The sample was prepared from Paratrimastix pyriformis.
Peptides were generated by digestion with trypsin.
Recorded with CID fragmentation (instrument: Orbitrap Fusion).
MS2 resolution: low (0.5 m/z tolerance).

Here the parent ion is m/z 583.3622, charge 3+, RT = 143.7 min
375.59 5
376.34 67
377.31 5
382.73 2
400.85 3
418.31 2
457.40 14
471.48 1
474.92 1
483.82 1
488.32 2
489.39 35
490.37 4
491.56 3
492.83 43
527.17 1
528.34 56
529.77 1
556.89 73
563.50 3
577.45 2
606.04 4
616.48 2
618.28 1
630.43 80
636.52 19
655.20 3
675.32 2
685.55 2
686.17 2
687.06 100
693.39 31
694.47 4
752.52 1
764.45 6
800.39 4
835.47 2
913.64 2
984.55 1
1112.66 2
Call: [+229.1629]-VTAEGLLAAGFLK[+229.1629]
Estimated confidence: 99%
Chemical formula: C76[13C]8H140N16[15N]2O21
Error: -0.1 ppm
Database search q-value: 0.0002
Protein's organism: Paratrimastix pyriformis
Order not fixed by the main ion series: V1-L6
What each peak is: 376.34 (y1), 489.39 (y2), 636.52 (y3), 693.39 (y4), 764.45 (y5), 382.73 (y5²⁺), 835.47 (y6), 800.39 (b6), 400.85 (b6²⁺), 913.64 (b7), 457.40 (b7²⁺), 984.55 (b8), 492.83 (b8²⁺), 528.34 (b9²⁺), 1112.66 (b10), 556.89 (b10²⁺), 687.06 (b12²⁺), 630.43 (b4 or b11²⁺), 577.45 (precursor-H2O³⁺), 377.31 (y1 13C), 490.37 (y2 13C), 694.47 (y4 13C)